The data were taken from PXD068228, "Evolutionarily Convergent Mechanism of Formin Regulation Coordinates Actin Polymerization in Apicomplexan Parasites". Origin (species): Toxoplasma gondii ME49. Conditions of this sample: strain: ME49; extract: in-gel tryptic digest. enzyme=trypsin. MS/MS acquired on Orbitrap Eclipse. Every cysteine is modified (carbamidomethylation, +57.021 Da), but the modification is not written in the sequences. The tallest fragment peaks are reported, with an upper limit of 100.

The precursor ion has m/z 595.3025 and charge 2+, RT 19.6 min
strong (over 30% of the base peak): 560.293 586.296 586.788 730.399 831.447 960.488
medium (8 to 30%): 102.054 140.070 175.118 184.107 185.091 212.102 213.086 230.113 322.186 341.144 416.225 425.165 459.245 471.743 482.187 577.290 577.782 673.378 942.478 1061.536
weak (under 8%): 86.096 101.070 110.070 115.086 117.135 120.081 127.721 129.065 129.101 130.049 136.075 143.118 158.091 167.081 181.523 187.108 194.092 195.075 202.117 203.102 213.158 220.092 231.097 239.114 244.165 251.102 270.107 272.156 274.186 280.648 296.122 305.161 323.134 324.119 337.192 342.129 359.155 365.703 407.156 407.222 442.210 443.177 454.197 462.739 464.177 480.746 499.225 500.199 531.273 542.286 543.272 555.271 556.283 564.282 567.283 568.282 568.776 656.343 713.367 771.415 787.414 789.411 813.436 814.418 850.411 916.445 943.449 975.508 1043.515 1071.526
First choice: QTETGITHFR (confidence 0.99)
Formula: C51H80N16O17
Calculated mass: 1188.5887 Da
Share of listed intensity explained: 74%
Bond coverage: 9 of 9
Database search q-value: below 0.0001
Protein match: Pre-mRNA processing splicing factor PRP8 (PRP8, A0A125YYU2)
Residues: 1547-1556
Assignments: {"Imm-L/I": 86.096, "a(1)": 101.070, "Imm-E": 102.054, "Imm-H": 110.070, "Imm-F": 120.081, "y(1)-NH3": 158.091, "y(1)": 175.118, "a(2)": 202.117, "internal TE-CO": 203.102, "b(2)-H2O": 212.102, "b(2)-NH3": 213.086, "b(2)": 230.113, "internal TE": 231.097, "internal TH": 239.114, "y(2)-NH3": 305.161, "y(2)": 322.186, "y(5) 2+": 337.192, "b(3)-H2O": 341.144, "b(3)-NH3": 342.129, "b(3)": 359.155, "y(6) 2+": 365.703, "y(7)-H2O 2+": 407.222, "y(7) 2+": 416.225, "b(4)-NH3": 443.177, "y(3)": 459.245, "y(8)-H2O 2+": 471.743, "y(8) 2+": 480.746, "b(5)-NH3": 500.199, "y(9) 2+": 531.273, "y(4)-H2O": 542.286, "y(4)-NH3": 543.272, "y(4)": 560.293, "precursor-H2O 2+": 586.296, "precursor-NH3 2+": 586.788, "y(5)": 673.378, "y(6)-NH3": 713.367, "y(6)": 730.399, "y(7)-H2O": 813.436, "y(7)-NH3": 814.418, "y(7)": 831.447, "b(8)-H2O": 850.411, "y(8)-H2O": 942.478, "y(8)": 960.488, "y(9)": 1061.536}